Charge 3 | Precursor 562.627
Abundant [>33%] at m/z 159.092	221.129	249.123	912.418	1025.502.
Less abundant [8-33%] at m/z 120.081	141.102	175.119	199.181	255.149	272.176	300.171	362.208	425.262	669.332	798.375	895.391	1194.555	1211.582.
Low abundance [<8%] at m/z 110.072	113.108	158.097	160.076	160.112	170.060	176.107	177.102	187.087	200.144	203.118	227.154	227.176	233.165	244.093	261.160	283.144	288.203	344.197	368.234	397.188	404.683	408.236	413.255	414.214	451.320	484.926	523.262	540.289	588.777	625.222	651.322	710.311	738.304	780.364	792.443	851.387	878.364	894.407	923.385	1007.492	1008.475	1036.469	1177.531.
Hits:
1. TFLIWINEEDHIR (very high)
Modifications: none
Formula: C78H116N20O22
Calculated monoisotopic mass: 1684.8573 Da
Intensity explained: 85%
Cleavages seen: 11 of 12
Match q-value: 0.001
From protein: Creatine kinase S-type, mitochondrial (CKMT2, A0A9F2N2V7)
Residues: 258-270
Organism: Python bivittatus
Neutral mass: 1684.859 Da
Peak identities: 221.129 is a2 | 912.418 is y7 | 249.123 is b2 | 159.092 is imm. W | 1025.502 is y8 | 272.176 is int IW-CO | 425.262 is y3 | 120.081 is imm. F | 1211.582 is y9 | 199.181 is int LI-CO | 300.171 is int IW | 798.375 is y6 | 1194.555 is y9-NH3 | 175.119 is y1 | 895.391 is y7-NH3 | 669.332 is y5 | 362.208 is b3 | 540.289 is y4 | 227.176 is int LI | 110.072 is imm. H | 288.203 is y2 | 1008.475 is y8-NH3 | 780.364 is y6-H2O | 413.255 is int LIW | 233.165 is int FL-CO | 261.160 is int FL | 894.407 is y7-H2O | 408.236 is y3-NH3 | 244.093 is int NE | 344.197 is b3-H2O | 1007.492 is y8-H2O | 651.322 is y5-H2O | 523.262 is y4-NH3 | 414.214 is int WIN

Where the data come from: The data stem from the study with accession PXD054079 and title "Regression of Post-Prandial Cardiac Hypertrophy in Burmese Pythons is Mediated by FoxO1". Taxonomy: Python bivittatus. Experimental condition: material: heart ventricle tissue; mixed: pooled feeding timepoints (TMT multiplex). The protein sample was treated with trypsin for digestion. Data acquired on Q Exactive HF-X. Fragment m/z values are singly charged equivalents where a charge could be assigned, and as recorded otherwise.